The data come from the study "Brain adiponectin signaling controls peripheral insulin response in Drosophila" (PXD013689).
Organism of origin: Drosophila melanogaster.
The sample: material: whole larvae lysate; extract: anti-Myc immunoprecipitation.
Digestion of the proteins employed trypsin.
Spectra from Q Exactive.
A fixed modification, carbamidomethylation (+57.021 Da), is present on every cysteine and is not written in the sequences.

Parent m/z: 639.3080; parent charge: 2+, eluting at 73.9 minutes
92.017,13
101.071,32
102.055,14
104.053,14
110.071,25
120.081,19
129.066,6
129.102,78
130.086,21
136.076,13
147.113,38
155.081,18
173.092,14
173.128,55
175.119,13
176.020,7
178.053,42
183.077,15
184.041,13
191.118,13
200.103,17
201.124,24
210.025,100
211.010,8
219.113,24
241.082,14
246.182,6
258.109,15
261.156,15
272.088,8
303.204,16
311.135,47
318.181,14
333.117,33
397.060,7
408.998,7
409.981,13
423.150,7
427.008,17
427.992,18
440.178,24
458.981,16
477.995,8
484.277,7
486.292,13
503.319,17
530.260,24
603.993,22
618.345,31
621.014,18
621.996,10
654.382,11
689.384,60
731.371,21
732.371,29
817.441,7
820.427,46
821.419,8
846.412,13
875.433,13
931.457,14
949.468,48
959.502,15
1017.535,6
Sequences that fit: {"EAQEMADSLGVK": "99%"}
Formula: C52H88N14O21S
Precursor error: +3.5 ppm
Matched intensity: 42%
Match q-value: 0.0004
Residues whose order the peaks leave open: E1-Q3, S8-L9
Ion assignments: immonium Q = 101.071, a1 = 102.055, immonium M = 104.053, y1-H2O = 129.102, y1-NH3 = 130.086, y1 = 147.113, a2 = 173.092, b2-H2O = 183.077, y2 = 246.182, y3 = 303.204, b3-H2O = 311.135, b4-H2O = 440.178, y5-NH3 = 486.292, y5 = 503.319, y10-H2O 2+ = 530.260, y6 = 618.345, y7 = 689.384, y8 = 820.427, y9-H2O = 931.457, y9 = 949.468